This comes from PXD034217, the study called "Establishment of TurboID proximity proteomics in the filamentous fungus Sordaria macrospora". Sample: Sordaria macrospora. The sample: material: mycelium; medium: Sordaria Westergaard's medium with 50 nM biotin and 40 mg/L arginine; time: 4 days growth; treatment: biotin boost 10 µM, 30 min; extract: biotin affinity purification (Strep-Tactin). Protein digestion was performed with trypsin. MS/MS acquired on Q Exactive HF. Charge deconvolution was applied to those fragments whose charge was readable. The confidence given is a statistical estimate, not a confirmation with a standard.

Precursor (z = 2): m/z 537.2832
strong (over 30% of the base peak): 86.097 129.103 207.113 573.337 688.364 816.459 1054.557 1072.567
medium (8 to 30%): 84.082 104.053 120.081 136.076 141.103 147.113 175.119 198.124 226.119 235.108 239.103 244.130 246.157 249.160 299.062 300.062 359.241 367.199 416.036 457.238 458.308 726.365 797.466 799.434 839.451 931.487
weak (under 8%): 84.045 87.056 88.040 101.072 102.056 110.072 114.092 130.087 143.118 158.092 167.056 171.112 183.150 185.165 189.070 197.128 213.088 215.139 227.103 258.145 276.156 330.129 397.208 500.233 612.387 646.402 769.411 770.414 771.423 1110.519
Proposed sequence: SFLTYSVEK
Probability: 0.95
PTMs: none; Calculated mass: 1072.5441 Da; Precursor mass error: +7.2 ppm; Intensity explained: 31%; Bonds covered: 4 of 8; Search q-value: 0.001; Organism: Sordaria macrospora; Observed mass: 1072.552 Da; Order not shown by the fragments: S1-F2, T4-V7
Fragment assignments:
E-18 immonium: 84.045
K-17 immonium: 84.082
L/I immonium: 86.097
E immonium: 102.056
F immonium: 120.081
y1-18: 129.103
y1-17: 130.087
Y immonium: 136.076
y1: 147.113
a2: 207.113
b2: 235.108
y2-18: 258.145
y2: 276.156
y6: 726.365
y7: 839.451